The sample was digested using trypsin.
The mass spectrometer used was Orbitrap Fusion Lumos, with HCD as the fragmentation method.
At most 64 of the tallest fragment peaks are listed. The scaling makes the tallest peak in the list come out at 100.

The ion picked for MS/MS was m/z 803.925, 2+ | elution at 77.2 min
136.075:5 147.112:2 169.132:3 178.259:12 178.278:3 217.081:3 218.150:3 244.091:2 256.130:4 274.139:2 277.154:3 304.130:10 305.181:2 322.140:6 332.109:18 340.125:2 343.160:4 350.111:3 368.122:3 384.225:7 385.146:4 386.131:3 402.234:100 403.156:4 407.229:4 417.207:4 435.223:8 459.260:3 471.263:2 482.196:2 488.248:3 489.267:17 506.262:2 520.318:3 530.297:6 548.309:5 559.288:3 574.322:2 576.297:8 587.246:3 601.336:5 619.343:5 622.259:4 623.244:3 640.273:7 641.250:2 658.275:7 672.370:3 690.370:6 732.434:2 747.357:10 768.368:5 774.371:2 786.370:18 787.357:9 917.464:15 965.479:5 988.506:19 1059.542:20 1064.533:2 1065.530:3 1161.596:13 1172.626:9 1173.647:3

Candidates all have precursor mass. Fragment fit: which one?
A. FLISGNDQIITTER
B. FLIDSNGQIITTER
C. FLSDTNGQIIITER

B
Matched b and y ions per candidate: 5 for A, 8 for B and 0 for C.

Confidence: 98%
Peak assignments: 459.260 = y8^2, 471.263 = b4-18, 488.248 = y4-18, 489.267 = b4, 506.262 = y4, 548.309 = a5, 576.297 = b5, 601.336 = y5-18, 619.343 = y5, 732.434 = y6, 747.357 = b7, 988.506 = b9